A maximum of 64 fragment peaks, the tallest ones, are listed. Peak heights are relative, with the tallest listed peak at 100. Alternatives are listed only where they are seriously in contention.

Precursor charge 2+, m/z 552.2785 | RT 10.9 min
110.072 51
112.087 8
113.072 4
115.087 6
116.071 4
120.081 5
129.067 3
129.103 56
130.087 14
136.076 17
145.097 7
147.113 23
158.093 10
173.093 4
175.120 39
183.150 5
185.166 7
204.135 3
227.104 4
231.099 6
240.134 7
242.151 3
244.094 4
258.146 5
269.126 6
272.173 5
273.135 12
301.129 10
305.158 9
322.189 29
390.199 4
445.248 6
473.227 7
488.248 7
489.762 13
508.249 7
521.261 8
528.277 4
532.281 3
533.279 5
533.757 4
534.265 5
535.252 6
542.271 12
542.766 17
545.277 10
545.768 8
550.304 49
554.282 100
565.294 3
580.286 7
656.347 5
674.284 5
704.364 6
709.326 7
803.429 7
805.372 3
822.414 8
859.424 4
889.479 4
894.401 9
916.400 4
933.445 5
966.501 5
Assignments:
- 147.113: y1
- 390.199: y3
- 704.364: y7
- 803.429: y8
- 966.501: y9
- 301.129: b2
- 129.103: y1-18
- 130.087: y1-17
- 258.146: y2-18
- 273.135: a2
- 110.072: imm(H)
- 136.076: imm(Y)
Candidate: HYVSGGLNEK (firm)
Modifications: none
Formula: C48H74N14O16
Error: +1.6 ppm
Intensity explained: 29%
Cleavages seen: 5 of 9
Neutral mass: 1102.542 Da
Order taken from the database: S4-L7, N8-E9

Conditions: The protein sample was treated with trypsin for digestion. The method of fragmentation was HCD.